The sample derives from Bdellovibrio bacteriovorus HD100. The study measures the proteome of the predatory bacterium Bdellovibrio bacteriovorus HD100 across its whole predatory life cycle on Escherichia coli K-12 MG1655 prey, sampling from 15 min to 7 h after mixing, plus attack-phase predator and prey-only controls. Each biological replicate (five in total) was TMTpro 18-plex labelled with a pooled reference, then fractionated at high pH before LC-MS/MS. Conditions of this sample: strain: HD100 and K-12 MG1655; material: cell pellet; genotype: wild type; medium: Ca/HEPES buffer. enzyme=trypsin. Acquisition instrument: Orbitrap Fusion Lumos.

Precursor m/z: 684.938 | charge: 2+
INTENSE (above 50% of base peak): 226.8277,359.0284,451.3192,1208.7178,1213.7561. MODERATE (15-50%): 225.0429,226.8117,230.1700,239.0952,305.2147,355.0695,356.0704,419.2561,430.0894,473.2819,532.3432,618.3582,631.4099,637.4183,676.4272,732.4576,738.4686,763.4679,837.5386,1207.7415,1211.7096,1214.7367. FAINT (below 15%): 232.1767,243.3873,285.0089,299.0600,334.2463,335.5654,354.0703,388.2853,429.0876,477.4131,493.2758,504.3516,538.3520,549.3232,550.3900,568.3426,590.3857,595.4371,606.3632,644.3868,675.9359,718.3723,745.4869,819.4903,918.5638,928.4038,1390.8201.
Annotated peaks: 451.3192 -> y1 | 532.3432 -> b2 | 631.4099 -> b3 | 419.2561 -> b1 | 305.2147 -> tag ion | 637.4183 -> y3 | 676.4272 -> precursor-NH3^2+ | 732.4576 -> b4 | 837.5386 -> y5 | 738.4686 -> y4 | 819.4903 -> b5 | 504.3516 -> a2 | 550.3900 -> y2 | 918.5638 -> b6 | 675.9359 -> precursor-H2O^2+
Assignment: [+304.2071]-NIVTSVK[+304.2071]
Certainty: 0.99
Other contenders: none close
Elemental formula: C49[13C]14H111N11[15N]4O17 | Monoisotopic mass: 1367.8633 Da | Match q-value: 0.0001 | Protein match: Methyl-accepting chemotaxis protein (mcp, Q6MNZ1) | Residues: 528-534 | Protein's organism: Bdellovibrio bacteriovorus | Precursor neutral mass: 1367.861 Da | Order taken from the database: none